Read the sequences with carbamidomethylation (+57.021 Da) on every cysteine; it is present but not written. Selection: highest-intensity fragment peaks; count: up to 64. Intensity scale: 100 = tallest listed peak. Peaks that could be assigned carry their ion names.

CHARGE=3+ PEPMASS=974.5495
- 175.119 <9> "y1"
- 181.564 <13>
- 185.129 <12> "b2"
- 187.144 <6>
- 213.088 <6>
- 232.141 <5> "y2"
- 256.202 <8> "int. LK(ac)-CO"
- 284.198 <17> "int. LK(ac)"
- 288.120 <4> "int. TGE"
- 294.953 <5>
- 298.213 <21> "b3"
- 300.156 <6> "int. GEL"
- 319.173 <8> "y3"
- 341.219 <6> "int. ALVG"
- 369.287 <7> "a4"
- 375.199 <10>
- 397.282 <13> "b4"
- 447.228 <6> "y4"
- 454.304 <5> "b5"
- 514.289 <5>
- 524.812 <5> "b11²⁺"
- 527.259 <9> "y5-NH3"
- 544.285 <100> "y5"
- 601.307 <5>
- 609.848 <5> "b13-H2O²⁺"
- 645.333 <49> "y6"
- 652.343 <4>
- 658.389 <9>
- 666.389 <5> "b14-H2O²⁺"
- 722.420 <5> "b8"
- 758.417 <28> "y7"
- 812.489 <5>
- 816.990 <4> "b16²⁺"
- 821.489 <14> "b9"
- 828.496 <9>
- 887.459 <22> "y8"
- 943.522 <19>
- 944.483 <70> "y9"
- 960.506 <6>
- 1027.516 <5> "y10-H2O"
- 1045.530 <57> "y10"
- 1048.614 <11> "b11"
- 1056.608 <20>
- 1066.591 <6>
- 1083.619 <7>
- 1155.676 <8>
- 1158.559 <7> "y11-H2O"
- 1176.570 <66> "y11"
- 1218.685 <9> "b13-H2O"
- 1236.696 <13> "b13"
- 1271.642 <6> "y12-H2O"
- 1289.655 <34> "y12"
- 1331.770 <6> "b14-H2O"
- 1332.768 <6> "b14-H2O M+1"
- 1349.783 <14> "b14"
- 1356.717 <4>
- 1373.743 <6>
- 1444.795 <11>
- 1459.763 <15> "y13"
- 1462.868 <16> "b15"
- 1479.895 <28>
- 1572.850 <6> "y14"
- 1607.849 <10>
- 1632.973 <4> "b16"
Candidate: IALVGPNGVGK(ac)STLLK(ac)IMTGELTPQSGR
Match confidence: high
Modified residues: acetylation on K11 and acetylation on K16 | Calculated mass: 2920.6056 Da | Share of listed intensity explained: 78% | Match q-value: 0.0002 | Protein: ABC transporter ATP-binding protein ARB1 (ARB1, P40024) | Position in protein: 424-451 | Taxon: Saccharomyces cerevisiae | Neutral mass: 2920.627 Da | Residues whose order the peaks leave open: I1-A2, P6-G8, G10-K11, S12-T13

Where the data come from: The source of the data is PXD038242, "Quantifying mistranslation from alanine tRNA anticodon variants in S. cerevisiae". The sample comes from Saccharomyces cerevisiae. The study measures how much alanine is wrongly incorporated into yeast proteins when cells express one of 57 alanine tRNAs with altered anticodons. Each strain carries a single-copy plasmid with one tRNA variant under doxycycline induction, and the proteome is analysed by LC-MS/MS to detect substitutions of the codon-specified amino acid by alanine. Enzymatic digestion was performed using trypsin. Measured on Orbitrap Eclipse (HCD).